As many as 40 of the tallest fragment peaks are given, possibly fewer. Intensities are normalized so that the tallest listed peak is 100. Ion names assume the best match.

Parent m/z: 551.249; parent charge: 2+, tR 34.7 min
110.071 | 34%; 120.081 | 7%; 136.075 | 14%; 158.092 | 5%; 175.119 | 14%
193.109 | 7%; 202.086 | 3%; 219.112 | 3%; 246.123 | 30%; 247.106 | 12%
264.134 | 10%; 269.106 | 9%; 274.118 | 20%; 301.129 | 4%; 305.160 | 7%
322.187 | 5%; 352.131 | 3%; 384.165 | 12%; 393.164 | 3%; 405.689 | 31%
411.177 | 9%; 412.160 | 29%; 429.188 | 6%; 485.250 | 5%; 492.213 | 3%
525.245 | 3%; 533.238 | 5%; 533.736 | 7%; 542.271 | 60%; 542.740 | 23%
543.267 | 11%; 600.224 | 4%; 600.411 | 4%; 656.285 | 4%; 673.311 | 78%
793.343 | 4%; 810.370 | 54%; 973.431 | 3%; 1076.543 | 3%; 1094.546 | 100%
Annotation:
y1+	175.119
y2+	322.187
y3+	485.250
y4+	542.271
y5+	673.311
y6+	810.370
y6++	405.689
y7+	973.431
b3+	429.188
y1-NH3+	158.092
y2-NH3+	305.160
y4-NH3+	525.245
y5-NH3+	656.285
y6-NH3+	793.343
b2-H2O+	274.118
b3-H2O+	411.177
b3-NH3+	412.160
b5-NH3+	600.224
a2+	264.134
precursor-NH3++	542.740
HM internal	269.106
YH internal	301.129
MGY internal	352.131
imm. H	110.071
imm. F	120.081
imm. Y	136.075
Best match: QYHMGYFR [very strong, 99%]
Elemental formula: C51H68N14O12S
Calculated mass: 1100.4862 Da
Bond coverage: 7 of 7
From protein: Histone PARylation factor 1 (HPF1, Q9NWY4)
Location: 126-133
Residues whose order the peaks leave open: none

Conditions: The sample derives from Homo sapiens. Fragmentation was carried out by HCD.